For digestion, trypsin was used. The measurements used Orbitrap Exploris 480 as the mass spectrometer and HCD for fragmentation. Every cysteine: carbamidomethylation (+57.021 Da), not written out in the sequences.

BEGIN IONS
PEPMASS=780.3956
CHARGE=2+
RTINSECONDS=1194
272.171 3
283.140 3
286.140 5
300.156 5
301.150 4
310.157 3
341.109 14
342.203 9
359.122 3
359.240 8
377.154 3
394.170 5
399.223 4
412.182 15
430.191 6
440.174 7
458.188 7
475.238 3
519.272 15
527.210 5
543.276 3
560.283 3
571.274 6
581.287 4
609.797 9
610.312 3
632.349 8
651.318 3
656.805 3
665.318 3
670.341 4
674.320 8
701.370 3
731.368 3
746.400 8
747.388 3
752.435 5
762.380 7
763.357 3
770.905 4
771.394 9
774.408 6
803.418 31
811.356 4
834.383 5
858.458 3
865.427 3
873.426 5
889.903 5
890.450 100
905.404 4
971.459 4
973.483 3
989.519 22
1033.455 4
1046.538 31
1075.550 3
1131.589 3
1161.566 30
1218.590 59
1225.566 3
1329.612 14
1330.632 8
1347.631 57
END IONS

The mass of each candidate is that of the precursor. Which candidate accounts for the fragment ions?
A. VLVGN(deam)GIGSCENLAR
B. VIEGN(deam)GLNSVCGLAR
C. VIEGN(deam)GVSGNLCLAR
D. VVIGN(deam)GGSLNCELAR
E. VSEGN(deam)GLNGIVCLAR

C - VIEGN(deam)GVSGNLCLAR.

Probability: 99%
Fragment assignments: 300.156 is IEG internal | 301.150 is GVSG internal | 342.203 is b(3) | 359.122 is EGN(deam)G internal | 359.240 is y(3) | 399.223 is b(4) | 519.272 is y(4) | 543.276 is a(6) | 571.274 is b(6) | 581.287 is y(11)++ | 609.797 is y(12)++ | 632.349 is y(5) | 665.318 is y(13)-H2O++ | 670.341 is b(7) | 674.320 is y(13)++ | 746.400 is y(6) | 771.394 is parent-H2O++ | 803.418 is y(7) | 873.426 is y(8)-NH3 | 890.450 is y(8) | 989.519 is y(9) | 1046.538 is y(10) | 1161.566 is y(11) | 1218.590 is y(12) | 1329.612 is y(13)-H2O | 1347.631 is y(13)